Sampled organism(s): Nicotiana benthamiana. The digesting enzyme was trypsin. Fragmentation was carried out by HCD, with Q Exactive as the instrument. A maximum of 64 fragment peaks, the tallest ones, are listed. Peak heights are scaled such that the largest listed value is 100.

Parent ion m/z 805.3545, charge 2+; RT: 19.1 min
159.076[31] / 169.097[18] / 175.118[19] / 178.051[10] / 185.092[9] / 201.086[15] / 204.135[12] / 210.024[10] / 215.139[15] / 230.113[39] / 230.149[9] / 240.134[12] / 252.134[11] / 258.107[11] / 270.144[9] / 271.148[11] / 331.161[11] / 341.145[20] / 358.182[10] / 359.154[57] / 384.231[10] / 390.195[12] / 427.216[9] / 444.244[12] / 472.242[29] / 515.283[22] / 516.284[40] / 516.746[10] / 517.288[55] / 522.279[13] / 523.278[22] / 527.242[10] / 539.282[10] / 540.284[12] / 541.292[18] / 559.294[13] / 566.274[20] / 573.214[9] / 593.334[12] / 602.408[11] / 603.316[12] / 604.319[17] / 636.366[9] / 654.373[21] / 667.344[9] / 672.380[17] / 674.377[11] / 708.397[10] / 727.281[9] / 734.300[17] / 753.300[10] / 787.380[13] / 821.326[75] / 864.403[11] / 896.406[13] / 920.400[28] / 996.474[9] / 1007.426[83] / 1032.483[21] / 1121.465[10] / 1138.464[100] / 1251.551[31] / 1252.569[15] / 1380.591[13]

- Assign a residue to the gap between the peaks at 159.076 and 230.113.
  Between the peaks lies a gap of 71.037, matching alanine (A), for which the residue mass is 71.037.

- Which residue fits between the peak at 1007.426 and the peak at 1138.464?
  The match is methionine (M): gap 131.038, residue mass 131.040.

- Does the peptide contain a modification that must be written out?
  None.

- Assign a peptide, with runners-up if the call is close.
  TGAEIMSVSNDDENK
Est. probability: 0.99

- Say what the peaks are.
  1138.46 [y10], 1007.43 [y9], 821.33 [y7], 359.15 [b4], 230.11 [b3], 1251.55 [y11], 159.08 [b2], 472.24 [b5], 920.40 [y8], 341.15 [b4-H2O], 734.30 [y6], 201.09 [internal-AE], 1380.59 [y12], 444.24 [a5], 390.20 [y3], 331.16 [a4], 258.11 [internal-GAE]

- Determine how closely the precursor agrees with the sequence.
  Theoretical m/z = 805.3541, thus error = +0.4 ppm.

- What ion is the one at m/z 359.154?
  m/z 359.154 is identified as b4, representing the first 4 residues (TGAE), charge 1+.

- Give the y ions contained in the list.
  y3, y6, y7, y8, y9, y10, y11 and y12.

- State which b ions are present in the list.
  b2, b3, b4 and b5.